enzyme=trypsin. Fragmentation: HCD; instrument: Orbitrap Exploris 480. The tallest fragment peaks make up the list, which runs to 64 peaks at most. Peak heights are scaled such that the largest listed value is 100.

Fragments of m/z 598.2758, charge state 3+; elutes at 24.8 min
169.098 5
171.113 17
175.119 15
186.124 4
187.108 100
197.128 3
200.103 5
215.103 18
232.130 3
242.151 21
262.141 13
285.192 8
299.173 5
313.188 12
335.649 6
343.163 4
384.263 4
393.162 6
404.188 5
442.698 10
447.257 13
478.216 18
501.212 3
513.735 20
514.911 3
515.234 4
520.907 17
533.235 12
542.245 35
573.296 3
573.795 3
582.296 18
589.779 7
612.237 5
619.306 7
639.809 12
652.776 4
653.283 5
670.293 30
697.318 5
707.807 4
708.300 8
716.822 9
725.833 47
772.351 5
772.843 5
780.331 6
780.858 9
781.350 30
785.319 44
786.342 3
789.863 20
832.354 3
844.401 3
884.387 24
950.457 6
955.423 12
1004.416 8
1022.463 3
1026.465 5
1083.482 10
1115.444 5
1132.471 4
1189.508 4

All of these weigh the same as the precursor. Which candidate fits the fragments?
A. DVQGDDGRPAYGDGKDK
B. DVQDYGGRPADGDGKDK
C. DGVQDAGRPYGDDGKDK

A fits best. Totals of matched b and y ions: 11 for A, 7 for B and 4 for C.

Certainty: confident, 99%
Peak annotations: internal PA 169.10 | internal GK 186.12 | a2 187.11 | b2 215.10 | y2 262.14 | b3 343.16 | y4 447.26 | y11-H2O++ 573.30 | y11-H2O++ iso1 573.80 | y11++ 582.30 | y6 619.31 | y12++ 639.81 | y13++ 697.32 | y14-H2O++ 716.82 | y14++ 725.83 | y15-H2O++ 780.86 | y15-NH3++ 781.35 | y15++ 789.86 | y9 950.46